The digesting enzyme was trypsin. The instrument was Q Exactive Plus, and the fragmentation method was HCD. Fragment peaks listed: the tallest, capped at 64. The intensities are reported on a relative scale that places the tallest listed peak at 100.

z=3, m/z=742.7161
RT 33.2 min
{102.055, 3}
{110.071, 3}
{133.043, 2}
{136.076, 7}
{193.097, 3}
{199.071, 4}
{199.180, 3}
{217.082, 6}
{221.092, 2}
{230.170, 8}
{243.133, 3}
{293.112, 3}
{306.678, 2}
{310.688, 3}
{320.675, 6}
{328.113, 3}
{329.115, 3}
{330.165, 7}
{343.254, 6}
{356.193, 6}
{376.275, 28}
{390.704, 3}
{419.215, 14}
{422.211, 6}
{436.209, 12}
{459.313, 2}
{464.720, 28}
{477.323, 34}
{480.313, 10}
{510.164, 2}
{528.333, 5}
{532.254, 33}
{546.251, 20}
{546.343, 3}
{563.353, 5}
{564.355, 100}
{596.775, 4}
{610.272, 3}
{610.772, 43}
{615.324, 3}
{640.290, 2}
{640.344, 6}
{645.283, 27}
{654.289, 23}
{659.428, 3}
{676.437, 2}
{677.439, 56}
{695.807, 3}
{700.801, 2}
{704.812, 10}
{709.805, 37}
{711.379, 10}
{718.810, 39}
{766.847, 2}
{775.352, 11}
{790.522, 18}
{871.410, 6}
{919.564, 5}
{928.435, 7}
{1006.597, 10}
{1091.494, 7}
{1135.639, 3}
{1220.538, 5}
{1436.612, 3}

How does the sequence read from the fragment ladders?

With m/z 742.7161 and charge 3+, the precursor has a neutral mass of 2225.126 Da.

y series, C-terminal residue first, counted from water plus a proton (19.018):
y1 376.275: +357.257 = K(+229.16)
y2 477.323: +101.048 = T
y3 564.355: +87.032 = S
y4 677.439: +113.084 = L/I
y5 790.522: +113.083 = L/I
y6 919.564: +129.042 = E
y7 1006.597: +87.033 = S
y8 1135.639: +129.042 = E
How far from the last y ion to MH+? 1090.49 = unidentified residues

The b series is read from the N-terminus and starts from a proton (1.007):
b1 343.254: +342.247 = L/I with the terminal +229.16
b2 480.313: +137.059 = H
b3 640.344: +160.031 = C(+57.02)
b4 711.379: +71.035 = A
b5 871.410: +160.031 = C(+57.02)
b6 928.435: +57.025 = G
b7 1091.494: +163.059 = Y
b8 1220.538: +129.044 = E
b10 1436.612: +216.074 = tentatively D + T, or E + S, order unknown

(+229.16)-IHC(+57.02)AC(+57.02)GYESELLSTK(+229.16) matches; calculated mass 2225.123 Da. Note that the steps do not separate L from I.

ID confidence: secure, 99%
What each peak is:
- immonium E, 102.055
- immonium H, 110.071
- immonium C(cam), 133.043
- immonium Y, 136.076
- internal-GY-CO, 193.097
- internal-ES-H2O, 199.071
- internal-ES, 217.082
- internal-GY, 221.092
- whole tag, 230.170
- internal-EL, 243.133
- internal-YE, 293.112
- b3^2, 320.675
- internal-SEL, 330.165
- b1, 343.254
- b4^2, 356.193
- y1, 376.275
- b5^2, 436.209
- y2-H2O, 459.313
- b6^2, 464.720
- y2, 477.323
- b2, 480.313
- internal-C(+57.02)GYE, 510.164
- b7^2, 546.251
- y3-H2O, 546.343
- y3, 564.355
- b8^2, 610.772
- b3, 640.344
- b9-H2O^2, 645.283
- b9^2, 654.289
- y4-H2O, 659.428
- y4, 677.439
- b10-H2O^2, 709.805
- b4, 711.379
- b10^2, 718.810
- b11^2, 775.352
- y5, 790.522
- b5, 871.410
- y6, 919.564
- b6, 928.435
- y7, 1006.597
- b7, 1091.494
- y8, 1135.639
- b8, 1220.538
- b10, 1436.612